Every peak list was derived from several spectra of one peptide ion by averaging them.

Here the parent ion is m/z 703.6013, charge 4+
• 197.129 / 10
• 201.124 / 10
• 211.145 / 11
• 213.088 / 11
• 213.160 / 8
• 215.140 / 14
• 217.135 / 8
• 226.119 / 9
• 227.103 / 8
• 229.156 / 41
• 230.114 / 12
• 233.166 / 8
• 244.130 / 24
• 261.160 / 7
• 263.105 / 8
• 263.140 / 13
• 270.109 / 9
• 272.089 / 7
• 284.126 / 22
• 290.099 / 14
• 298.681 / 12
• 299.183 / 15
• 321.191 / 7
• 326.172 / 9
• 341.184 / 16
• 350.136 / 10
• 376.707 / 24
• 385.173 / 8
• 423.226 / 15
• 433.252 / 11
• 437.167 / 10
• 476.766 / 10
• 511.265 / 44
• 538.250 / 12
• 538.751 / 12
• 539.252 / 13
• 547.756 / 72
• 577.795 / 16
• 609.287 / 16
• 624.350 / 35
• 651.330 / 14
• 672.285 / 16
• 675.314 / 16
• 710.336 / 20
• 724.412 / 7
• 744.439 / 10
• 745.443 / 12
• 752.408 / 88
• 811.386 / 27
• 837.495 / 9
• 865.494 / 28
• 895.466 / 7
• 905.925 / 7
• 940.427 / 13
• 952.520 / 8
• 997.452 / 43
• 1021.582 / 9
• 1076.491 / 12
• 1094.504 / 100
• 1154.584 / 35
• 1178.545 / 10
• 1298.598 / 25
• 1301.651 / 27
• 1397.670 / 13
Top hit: AARPDIQISSDFIVGFPGETTADFEK
Confidence: high, 99%
Other contenders: n/a
PTMs: none
Formula: C126H191N31O42
Fragment matches:
m/z 1094.504: y10
m/z 752.408: b7
m/z 547.756: y10^2
m/z 511.265: b5
m/z 997.452: y9
m/z 1154.584: b11
m/z 624.350: b6
m/z 865.494: b8
m/z 1301.651: b12
m/z 811.386: y7
m/z 1298.598: y12
m/z 376.707: b7^2
m/z 284.126: internal PGE
m/z 710.336: y6
m/z 609.287: y5
m/z 577.795: b11^2
m/z 423.226: y3
m/z 299.183: b3
m/z 290.099: internal SSD
m/z 651.330: b12^2
m/z 539.252: y10-H2O^2 isotope
m/z 940.427: y8
m/z 1397.670: y13
m/z 1076.491: y10-H2O
m/z 538.751: y10-H2O^2
m/z 538.250: y4
m/z 433.252: b8^2
m/z 213.088: internal PD
m/z 350.136: internal SDF
m/z 476.766: b9^2
m/z 201.124: internal IS
m/z 437.167: internal SSDF
m/z 837.495: a8
m/z 326.172: internal PDI
m/z 263.105: internal DF
m/z 213.160: internal IV
m/z 952.520: b9
m/z 385.173: internal PGET
m/z 233.166: internal FI-CO
m/z 272.089: internal SSD-H2O
m/z 261.160: internal FI
m/z 724.412: a7

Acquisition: Sample species: Escherichia coli. These are HCD spectra.